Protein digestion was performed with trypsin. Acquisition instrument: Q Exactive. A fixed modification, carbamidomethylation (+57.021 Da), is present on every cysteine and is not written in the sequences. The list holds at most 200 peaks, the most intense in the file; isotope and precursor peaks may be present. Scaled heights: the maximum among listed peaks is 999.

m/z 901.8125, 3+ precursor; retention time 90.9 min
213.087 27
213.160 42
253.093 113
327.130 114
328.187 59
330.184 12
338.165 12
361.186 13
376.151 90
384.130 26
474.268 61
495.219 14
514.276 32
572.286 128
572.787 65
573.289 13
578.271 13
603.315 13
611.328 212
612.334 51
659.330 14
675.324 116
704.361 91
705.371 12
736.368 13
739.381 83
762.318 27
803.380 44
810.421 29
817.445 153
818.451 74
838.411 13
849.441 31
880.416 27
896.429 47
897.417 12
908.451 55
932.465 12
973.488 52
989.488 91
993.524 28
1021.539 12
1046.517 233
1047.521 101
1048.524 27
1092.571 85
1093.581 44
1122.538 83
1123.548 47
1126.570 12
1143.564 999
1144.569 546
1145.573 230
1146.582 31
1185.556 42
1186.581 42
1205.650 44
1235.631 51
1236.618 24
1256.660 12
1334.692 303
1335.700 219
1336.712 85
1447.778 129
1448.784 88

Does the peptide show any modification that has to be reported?
No reportable modification.

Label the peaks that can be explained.
mz,ion
361.186,y3
474.268,y4
603.315,y5
704.361,y6
817.445,y7
932.465,y8
989.488,y9
1046.517,y10
1143.564,y11
572.286,y11(2+)
1256.660,y12
213.160,b2
328.187,b3
1092.571,b10
1205.650,b11
1334.692,b12
1447.778,b13
659.330,b12-17(2+)
253.093,HD internal
327.130,PGGD internal
495.219,HDLE internal
572.787,y11(2+) M+1
573.289,y11(2+) M+2
818.451,y7 M+1
1047.521,y10 M+1
1048.524,y10 M+2
1093.581,b10 M+1
1144.569,y11 M+1
1145.573,y11 M+2
1146.582,y11 M+3
1335.700,b12 M+1
1336.712,b12 M+2
1448.784,b13 M+1

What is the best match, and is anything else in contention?
1) VIDVTALQHDLELLPGGDLTEIGER 0.99

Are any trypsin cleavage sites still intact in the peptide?
Missed sites: 0.

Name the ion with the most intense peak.
At m/z 1143.564 the ion is y11, which denotes the last 11 residues (PGGDLTEIGER), charge 1+.

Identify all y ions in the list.
y3, y4, y5, y6, y7, y8, y9, y10, y11 and y12.